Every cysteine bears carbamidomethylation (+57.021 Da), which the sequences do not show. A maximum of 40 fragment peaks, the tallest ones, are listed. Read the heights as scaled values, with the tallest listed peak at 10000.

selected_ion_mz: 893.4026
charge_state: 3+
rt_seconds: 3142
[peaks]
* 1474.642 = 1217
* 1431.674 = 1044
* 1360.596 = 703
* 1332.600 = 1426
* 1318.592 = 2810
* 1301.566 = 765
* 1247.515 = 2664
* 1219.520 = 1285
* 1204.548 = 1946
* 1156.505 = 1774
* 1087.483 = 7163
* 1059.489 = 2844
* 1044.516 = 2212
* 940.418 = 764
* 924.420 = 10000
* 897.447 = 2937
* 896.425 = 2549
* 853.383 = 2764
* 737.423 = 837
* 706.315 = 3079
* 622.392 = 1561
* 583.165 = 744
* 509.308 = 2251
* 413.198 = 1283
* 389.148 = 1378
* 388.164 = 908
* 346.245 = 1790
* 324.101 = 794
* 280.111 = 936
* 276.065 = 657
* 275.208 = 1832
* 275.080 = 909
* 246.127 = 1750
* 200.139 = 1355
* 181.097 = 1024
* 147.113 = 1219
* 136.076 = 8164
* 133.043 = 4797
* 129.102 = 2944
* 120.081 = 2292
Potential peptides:
- FTARDDFAYCLNCFCDLYAKK [almost certain, 99%]
Mods: only the fixed ones
Formula: C119H172N30O35S3
Theoretical neutral mass: 2677.1764 Da
Mass error: +3.6 ppm
Matched intensity: 92%
Protein's organism: Homo sapiens
Neutral mass: 2677.186 Da
Order not shown by the fragments: F1-D6
What each peak is: 924.420: b8; 136.076: immonium Y; 1087.483: b9; 133.043: immonium C(cam); 706.315: b6; 129.102: y1-H2O; 897.447: y7; 1059.489: a9; 1318.592: y10; 853.383: b7; 1247.515: b10; 896.425: a8; 120.081: immonium F; 509.308: y4; 1044.516: y8; 1204.548: y9; 275.208: y2; 346.245: y3; 622.392: y5; 1332.600: a11; 389.148: int CDL; 200.139: int AK; 1219.520: a10; 147.113: y1; 1474.642: b12; 1431.674: y11; 275.080: int NC; 388.164: int CLN; 737.423: y6; 324.101: int YC; 1301.566: y10-NH3; 583.165: int CFCD; 1360.596: b11; 276.065: int CD

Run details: The biological material was derived from Homo sapiens. Conditions of this sample: clinical group: histologically normal; time: fetal; material: heart; extract: basic reversed-phase peptide fractionation; method: basic reversed-phase fractionation, LTQ Orbitrap Elite; fraction: 21. Cleaved with trypsin. Fragmentation technique: HCD.